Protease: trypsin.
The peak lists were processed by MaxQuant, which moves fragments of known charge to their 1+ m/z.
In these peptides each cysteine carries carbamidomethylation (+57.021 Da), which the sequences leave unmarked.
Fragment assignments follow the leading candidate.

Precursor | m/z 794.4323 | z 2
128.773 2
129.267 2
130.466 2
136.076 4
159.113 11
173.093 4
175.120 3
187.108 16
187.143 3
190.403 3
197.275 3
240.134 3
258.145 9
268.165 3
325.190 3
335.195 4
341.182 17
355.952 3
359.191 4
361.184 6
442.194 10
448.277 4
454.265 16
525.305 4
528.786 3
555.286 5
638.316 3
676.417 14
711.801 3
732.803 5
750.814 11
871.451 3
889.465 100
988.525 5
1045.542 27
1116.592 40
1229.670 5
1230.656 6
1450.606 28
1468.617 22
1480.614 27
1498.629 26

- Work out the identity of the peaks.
  335.195: y3 +TSK; 448.277: y4 +L; 889.465: y8; 988.525: y9 +V; 1045.542: y10 +G; 1116.592: y11 +A; 1229.670: y12 +L; 187.108: b2 +SV; 258.145: b3 +A; 359.191: b4 +T; 871.451: y8-H2O; 240.134: b3-H2O; 341.182: b4-H2O; 454.265: b5-H2O; 525.305: b6-H2O; 159.113: a2; 173.093: int. AT; 325.190: int. AGVP; 442.194: int. PNTE

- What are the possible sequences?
  SVATLAGVPNTELTSK
Estimated probability: 0.99
Other candidates: none

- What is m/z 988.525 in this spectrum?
  m/z 988.525 represents y9, namely the last 9 residues (VPNTELTSK), charge 1+.

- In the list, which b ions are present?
  b2, b3 and b4.